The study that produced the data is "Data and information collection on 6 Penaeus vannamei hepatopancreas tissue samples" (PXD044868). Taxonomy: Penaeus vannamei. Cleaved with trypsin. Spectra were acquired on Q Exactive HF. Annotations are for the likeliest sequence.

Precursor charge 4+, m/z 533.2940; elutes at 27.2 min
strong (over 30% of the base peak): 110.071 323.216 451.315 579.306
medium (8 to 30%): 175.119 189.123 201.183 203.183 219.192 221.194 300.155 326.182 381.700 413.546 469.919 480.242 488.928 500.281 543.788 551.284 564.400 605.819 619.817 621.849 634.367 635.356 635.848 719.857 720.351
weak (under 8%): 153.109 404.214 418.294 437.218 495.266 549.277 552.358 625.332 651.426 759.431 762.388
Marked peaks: y1 at 451.315, y2 at 564.400, b1 at 418.294, b3 at 635.356, b7(2+) at 551.284, b8(2+) at 619.817, b8(3+) at 413.546, b9(3+) at 437.218, b10(2+) at 719.857, b10(3+) at 480.242, immonium H at 110.071
Putative peptide: [iTRAQ8plex]-LC[Carbamidomethyl]GIHTDHAEQIK[iTRAQ8plex]
Confidence in the match: high
Modified residues: an iTRAQ 8-plex tag on the N-terminus, carbamidomethylation on C2 and an iTRAQ 8-plex tag on K13
Mass error: -2.1 ppm
Intensity explained: 37%
Backbone bonds with an ion: 8 of 12
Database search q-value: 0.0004
Source protein: Spectrin alpha chain (C7M84_018870, A0A3R7LUE4)
Taxon: Penaeus vannamei
Order taken from the database: C2-G3, I4-D7